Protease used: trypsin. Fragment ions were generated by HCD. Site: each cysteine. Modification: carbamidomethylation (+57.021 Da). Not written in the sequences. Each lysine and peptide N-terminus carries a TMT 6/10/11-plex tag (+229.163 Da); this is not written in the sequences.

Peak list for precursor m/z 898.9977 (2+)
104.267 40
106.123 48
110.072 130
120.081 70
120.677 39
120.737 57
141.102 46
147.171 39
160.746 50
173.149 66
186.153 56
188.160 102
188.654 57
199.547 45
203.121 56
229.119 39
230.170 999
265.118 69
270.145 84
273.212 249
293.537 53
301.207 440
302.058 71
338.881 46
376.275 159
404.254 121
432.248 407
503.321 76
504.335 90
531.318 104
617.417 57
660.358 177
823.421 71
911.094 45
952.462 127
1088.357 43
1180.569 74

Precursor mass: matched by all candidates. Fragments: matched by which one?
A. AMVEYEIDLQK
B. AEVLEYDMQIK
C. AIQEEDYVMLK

AMVEYEIDLQK, choice A. Match counts for b and y ions: 10 for A, 5 for B and 2 for C.

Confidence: confident
Explained peaks: 376.275 (y1), 504.335 (y2), 617.417 (y3), 301.207 (b1), 432.248 (b2), 531.318 (b3), 660.358 (b4), 823.421 (b5), 952.462 (b6), 1180.569 (b8), 273.212 (a1), 404.254 (a2), 503.321 (a3), 229.119 (int VE), 230.170 (tag ion)